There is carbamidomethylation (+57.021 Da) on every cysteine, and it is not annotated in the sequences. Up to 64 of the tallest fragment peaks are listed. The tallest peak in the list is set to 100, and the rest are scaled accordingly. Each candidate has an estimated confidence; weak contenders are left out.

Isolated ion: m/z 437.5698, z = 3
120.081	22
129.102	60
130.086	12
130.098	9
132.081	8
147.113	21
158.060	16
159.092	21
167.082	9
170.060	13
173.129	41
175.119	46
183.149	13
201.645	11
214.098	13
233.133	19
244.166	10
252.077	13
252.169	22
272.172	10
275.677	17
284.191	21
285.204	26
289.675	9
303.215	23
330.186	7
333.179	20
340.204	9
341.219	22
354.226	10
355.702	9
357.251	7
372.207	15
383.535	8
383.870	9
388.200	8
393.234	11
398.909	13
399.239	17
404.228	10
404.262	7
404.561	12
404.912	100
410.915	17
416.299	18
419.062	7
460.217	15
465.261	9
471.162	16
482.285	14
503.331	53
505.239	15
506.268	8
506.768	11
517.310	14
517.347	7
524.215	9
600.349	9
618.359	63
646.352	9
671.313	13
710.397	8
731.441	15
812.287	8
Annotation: {"175.119": "y1 +R", "303.215": "y2 +K", "416.299": "y3 +L", "503.331": "y4 +S", "252.169": "y4²⁺", "618.359": "y5 +D", "731.441": "y6 +L", "285.204": "b2 +RK", "600.349": "y5-H2O", "505.239": "y8-NH3²⁺", "354.226": "b3-H3PO4", "482.285": "b4-H3PO4", "710.397": "b6-H3PO4", "355.702": "b6-H3PO4²⁺", "404.912": "parent-H3PO4³⁺"}
Interpretation: RKS(+79.97)QLDSLKR, very strong
Mods: phosphorylation on S3 | Chemical formula: C51H96N19O19P | Precursor mass error: +0.6 ppm | Observed mass: 1309.688 Da

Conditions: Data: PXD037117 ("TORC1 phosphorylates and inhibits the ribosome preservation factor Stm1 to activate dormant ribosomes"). The study's record names Saccharomyces cerevisiae and Homo sapiens. Sample conditions: extract: phosphopeptides (Fe(III)-IMAC enrichment). Instrument of acquisition: Orbitrap Fusion Lumos.